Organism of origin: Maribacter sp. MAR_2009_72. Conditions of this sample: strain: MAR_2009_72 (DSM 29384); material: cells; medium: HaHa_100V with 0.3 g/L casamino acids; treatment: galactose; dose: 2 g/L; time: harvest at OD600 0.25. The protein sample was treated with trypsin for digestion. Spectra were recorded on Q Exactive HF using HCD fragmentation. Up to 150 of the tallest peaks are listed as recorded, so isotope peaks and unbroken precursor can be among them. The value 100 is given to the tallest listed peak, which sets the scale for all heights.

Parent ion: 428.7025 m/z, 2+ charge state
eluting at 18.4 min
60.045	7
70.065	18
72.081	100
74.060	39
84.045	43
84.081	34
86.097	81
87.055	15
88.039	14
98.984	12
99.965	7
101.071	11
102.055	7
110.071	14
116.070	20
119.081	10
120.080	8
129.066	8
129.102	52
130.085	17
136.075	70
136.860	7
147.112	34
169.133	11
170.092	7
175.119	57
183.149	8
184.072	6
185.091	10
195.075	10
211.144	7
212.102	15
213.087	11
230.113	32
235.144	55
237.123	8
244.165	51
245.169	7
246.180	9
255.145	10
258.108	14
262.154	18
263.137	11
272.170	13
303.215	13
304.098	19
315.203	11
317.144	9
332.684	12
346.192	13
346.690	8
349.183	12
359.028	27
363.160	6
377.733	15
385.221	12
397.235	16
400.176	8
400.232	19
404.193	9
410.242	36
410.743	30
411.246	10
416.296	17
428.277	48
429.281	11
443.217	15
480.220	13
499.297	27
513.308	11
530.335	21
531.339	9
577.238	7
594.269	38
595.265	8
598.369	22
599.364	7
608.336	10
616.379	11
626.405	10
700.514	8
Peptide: VYNMSSR
Match probability: 99%
Modified residues: none; Formula: C35H57N11O12S; Calculated mass: 855.3909 Da; Share of listed intensity explained: 26%; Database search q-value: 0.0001; Residues the ladder does not order: V1-Y2
Peak assignments:
72.081: V immonium
136.075: Y immonium
175.119: y1
235.144: a2
594.269: y5
262.154: y2
87.055: N immonium
480.220: y4
349.183: y3
263.137: b2
595.265: b5
577.238: b5-H2O
60.045: S immonium